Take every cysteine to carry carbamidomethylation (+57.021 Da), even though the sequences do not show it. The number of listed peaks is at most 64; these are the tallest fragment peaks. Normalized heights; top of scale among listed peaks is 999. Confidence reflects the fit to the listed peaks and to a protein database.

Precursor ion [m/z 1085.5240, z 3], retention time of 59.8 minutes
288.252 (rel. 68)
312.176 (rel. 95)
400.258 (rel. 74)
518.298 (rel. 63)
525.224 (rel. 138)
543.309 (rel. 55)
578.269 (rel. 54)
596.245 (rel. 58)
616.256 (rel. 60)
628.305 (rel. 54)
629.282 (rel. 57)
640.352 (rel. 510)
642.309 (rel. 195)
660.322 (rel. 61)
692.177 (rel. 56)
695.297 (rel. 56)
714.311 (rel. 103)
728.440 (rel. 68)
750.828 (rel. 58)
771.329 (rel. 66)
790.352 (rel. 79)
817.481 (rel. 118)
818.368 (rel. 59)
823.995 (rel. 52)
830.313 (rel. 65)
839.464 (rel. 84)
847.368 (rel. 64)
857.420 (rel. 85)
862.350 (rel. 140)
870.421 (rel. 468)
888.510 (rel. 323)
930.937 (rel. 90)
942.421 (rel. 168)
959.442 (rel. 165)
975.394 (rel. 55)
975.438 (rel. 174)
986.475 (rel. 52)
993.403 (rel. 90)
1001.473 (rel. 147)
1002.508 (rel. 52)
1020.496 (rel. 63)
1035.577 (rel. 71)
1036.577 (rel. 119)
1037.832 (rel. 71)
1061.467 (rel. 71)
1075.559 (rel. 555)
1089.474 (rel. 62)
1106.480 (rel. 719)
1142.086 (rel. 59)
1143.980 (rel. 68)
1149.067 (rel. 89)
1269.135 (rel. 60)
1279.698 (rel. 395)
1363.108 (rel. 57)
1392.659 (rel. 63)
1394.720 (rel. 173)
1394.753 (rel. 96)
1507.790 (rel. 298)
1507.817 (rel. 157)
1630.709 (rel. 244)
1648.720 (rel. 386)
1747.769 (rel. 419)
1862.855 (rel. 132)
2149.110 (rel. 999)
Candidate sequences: {"GINESDM[Oxidation]VLMPDASTAVIDPFFADSTLIIR": "very likely, 85%", "GINESDMVLM[Oxidation]PDASTAVIDPFFADSTLIIR": "long shot, 5%"}
Localization is not certain.
Modifications: oxidation on M7; Calculated monoisotopic mass: 3253.5887 Da
Fragment matches, taking the likeliest candidate:
288.252 (rel. 68) <none>
312.176 (rel. 95) <none>
400.258 (rel. 74) <none>
518.298 (rel. 63) <y_9++>
525.224 (rel. 138) <none>
543.309 (rel. 55) <none>
578.269 (rel. 54) <none>
596.245 (rel. 58) <none>
616.256 (rel. 60) <b_6>
628.305 (rel. 54) <none>
629.282 (rel. 57) <none>
640.352 (rel. 510) <y_11++>
642.309 (rel. 195) <none>
660.322 (rel. 61) <none>
692.177 (rel. 56) <none>
695.297 (rel. 56) <none>
714.311 (rel. 103) <none>
728.440 (rel. 68) <none>
750.828 (rel. 58) <none>
771.329 (rel. 66) <none>
790.352 (rel. 79) <none>
817.481 (rel. 118) <y_7>
818.368 (rel. 59) <none>
823.995 (rel. 52) <none>
830.313 (rel. 65) <none>
839.464 (rel. 84) <y_15++>
847.368 (rel. 64) <none>
857.420 (rel. 85) <none>
862.350 (rel. 140) <b_8>
870.421 (rel. 468) <none>
888.510 (rel. 323) <y_8>
930.937 (rel. 90) <none>
942.421 (rel. 168) <none>
959.442 (rel. 165) <none>
975.394 (rel. 55) <none>
975.438 (rel. 174) <b_9>
986.475 (rel. 52) <none>
993.403 (rel. 90) <none>
1001.473 (rel. 147) <none>
1002.508 (rel. 52) <none>
1020.496 (rel. 63) <none>
1035.577 (rel. 71) <y_9>
1036.577 (rel. 119) <none>
1037.832 (rel. 71) <none>
1061.467 (rel. 71) <none>
1075.559 (rel. 555) <none>
1089.474 (rel. 62) <b_10-NH3>
1106.480 (rel. 719) <b_10>
1142.086 (rel. 59) <none>
1143.980 (rel. 68) <none>
1149.067 (rel. 89) <none>
1269.135 (rel. 60) <none>
1279.698 (rel. 395) <y_11>
1363.108 (rel. 57) <none>
1392.659 (rel. 63) <none>
1394.720 (rel. 173) <y_12>
1394.753 (rel. 96) <none>
1507.790 (rel. 298) <none>
1507.817 (rel. 157) <y_13>
1630.709 (rel. 244) <b_16-H2O>
1648.720 (rel. 386) <b_16>
1747.769 (rel. 419) <b_17>
1862.855 (rel. 132) <none>
2149.110 (rel. 999) <y_20>

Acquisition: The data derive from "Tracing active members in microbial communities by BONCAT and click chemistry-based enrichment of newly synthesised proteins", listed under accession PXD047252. Organisms in this study: Saccharomyces cerevisiae and Escherichia coli str. K-12 substr. W3110. Experimental condition: extract: newly synthesised protein eluate (amino acid-blocked streptavidin beads). Peptides were produced with trypsin as the protease. MS instrument: Bruker Daltonics timsTOF series.